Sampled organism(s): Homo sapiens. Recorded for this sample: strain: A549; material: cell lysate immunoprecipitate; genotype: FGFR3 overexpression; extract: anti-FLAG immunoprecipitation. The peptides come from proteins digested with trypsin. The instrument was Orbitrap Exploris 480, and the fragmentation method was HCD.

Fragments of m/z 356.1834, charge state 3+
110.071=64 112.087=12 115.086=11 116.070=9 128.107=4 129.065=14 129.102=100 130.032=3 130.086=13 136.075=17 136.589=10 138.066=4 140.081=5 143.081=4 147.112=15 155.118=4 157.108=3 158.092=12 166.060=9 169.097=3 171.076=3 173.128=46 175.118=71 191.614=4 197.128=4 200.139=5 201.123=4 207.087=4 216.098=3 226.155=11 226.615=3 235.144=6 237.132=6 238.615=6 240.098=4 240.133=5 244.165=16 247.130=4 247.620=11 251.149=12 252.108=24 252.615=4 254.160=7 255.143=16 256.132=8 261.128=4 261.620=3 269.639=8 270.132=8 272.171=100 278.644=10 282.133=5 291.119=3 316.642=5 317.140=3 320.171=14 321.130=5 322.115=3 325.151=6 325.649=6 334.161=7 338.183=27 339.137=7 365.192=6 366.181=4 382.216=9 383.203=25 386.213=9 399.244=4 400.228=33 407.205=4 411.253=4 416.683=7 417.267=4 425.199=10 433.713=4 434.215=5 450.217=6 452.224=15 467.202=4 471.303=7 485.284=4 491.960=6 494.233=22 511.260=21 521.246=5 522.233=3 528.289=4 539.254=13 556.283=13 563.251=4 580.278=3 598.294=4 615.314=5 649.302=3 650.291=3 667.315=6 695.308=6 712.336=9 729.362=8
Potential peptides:
1. SIHNSQQPR: firm
PTMs: none | Explained intensity: 59% | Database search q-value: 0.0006 | Taxon: Homo sapiens | Observed mass: 1065.528 Da | Specificity: one end was not made by the enzyme
Marked peaks:
* 110.071 = imm. H
* 112.087 = imm. R-NH3
* 136.589 = y2^2+
* 157.108 = y1-H2O
* 158.092 = y1-NH3
* 173.128 = a2
* 175.118 = y1
* 201.123 = b2
* 216.098 = int(SQ)
* 226.615 = b4^2+
* 251.149 = int(IH)
* 252.108 = int(HN)
* 254.160 = y2-H2O
* 255.143 = y2-NH3
* 256.132 = y4-NH3^2+
* 261.128 = b5-H2O^2+
* 261.620 = b5-NH3^2+
* 270.132 = b5^2+
* 272.171 = y2
* 320.171 = b3-H2O
* 325.151 = b6-H2O^2+
* 325.649 = b6-NH3^2+
* 334.161 = b6^2+
* 338.183 = b3
* 365.192 = int(IHN)
* 382.216 = y3-H2O
* 383.203 = y3-NH3
* 400.228 = y3
* 425.199 = y7-NH3^2+
* 433.713 = y7^2+
* 434.215 = b4-H2O
* 452.224 = b4
* 467.202 = int(HNSQ)
* 511.260 = y4-NH3
* 521.246 = b5-H2O
* 522.233 = b5-NH3
* 528.289 = y4
* 539.254 = b5
* 598.294 = y5-NH3
* 615.314 = y5
* 649.302 = b6-H2O
* 650.291 = b6-NH3
* 667.315 = b6
* 712.336 = y6-NH3
* 729.362 = y6